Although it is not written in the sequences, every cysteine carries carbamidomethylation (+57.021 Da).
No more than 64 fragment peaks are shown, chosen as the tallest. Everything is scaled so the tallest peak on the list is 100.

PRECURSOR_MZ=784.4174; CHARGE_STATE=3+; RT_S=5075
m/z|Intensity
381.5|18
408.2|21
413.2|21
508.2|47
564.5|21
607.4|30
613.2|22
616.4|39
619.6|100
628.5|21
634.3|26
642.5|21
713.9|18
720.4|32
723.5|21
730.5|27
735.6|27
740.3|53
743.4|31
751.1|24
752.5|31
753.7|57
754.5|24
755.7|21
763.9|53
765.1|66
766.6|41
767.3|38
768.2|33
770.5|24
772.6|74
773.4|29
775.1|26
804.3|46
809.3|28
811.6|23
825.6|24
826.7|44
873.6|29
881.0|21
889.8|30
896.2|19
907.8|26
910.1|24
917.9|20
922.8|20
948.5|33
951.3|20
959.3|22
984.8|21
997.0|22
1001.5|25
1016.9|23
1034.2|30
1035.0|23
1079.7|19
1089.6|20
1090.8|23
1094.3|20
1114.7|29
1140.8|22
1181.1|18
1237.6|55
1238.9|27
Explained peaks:
y10^2+ 619.6
y10 1237.6
y12^2+ 740.3
b14^2+ 763.9
y4 508.2
y13^2+ 804.3
y5 607.4
b9 873.6
b11 1114.7
b10 1001.5
y7^2+ 413.2
b17^2+ 922.8
b20-18^2+ 1094.3
Match: TASLTTAVQQLPWEAFVTLM(ox)K 99%
Molecular formula: C107H171N25O32S; Bond coverage: 7 of 20; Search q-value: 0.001; Taxon: Trypanosoma brucei; Measured neutral mass: 2350.230 Da

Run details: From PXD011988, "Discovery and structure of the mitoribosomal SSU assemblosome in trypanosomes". Origin (species): Trypanosoma brucei brucei TREU927. Conditions of this sample: strain: TREU927; material: affinity-purified mitoribosomal small subunit assembly intermediate. Proteins were cut into peptides with trypsin. The experiment used LTQ Orbitrap Elite as its mass spectrometer. The fragment scans are low resolution (about ±0.5 m/z).